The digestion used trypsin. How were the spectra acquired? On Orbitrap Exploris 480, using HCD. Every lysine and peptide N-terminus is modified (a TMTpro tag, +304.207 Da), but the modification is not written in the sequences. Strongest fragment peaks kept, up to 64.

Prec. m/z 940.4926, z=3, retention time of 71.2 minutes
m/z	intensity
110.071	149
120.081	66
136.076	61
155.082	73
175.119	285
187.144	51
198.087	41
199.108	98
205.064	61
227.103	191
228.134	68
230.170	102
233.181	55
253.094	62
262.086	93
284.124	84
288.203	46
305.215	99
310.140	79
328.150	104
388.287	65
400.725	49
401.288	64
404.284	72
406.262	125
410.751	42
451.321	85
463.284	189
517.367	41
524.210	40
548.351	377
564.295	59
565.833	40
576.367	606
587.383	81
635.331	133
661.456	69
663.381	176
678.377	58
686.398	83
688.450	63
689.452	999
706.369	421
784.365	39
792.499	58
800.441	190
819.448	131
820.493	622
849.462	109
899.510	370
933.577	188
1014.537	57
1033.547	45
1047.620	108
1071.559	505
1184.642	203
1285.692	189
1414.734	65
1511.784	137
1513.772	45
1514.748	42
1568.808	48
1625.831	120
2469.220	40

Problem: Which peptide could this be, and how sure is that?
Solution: TGILMLNM[Oxidation]GGPETLGDVHDFLLR (prob. 0.99)

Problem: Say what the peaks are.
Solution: {"b4": 689.452, "b5": 820.493, "b3": 576.367, "y9": 1071.559, "y4": 548.351, "y7": 899.510, "y1": 175.119, "y10": 1184.642, "internal PE": 227.103, "y6": 800.441, "y11": 1285.692, "b2": 463.284, "b6": 933.577, "y5": 663.381, "imm. H": 110.071, "y13": 1511.784, "b1": 406.262, "y15": 1625.831, "b7": 1047.620, "internal PET": 328.150, "whole tag": 305.215, "internal PE-CO": 199.108, "internal NM[Oxidation]": 262.086, "internal GPE": 284.124, "internal PET-H2O": 310.140, "internal GP": 155.082, "a4": 661.456, "internal LN": 228.134, "imm. F": 120.081, "y12": 1414.734, "y3": 401.288, "internal HD": 253.094, "internal M[Oxidation]G": 205.064, "a5": 792.499, "y8": 1014.537, "y6++": 400.725, "y14": 1568.808, "y2": 288.203}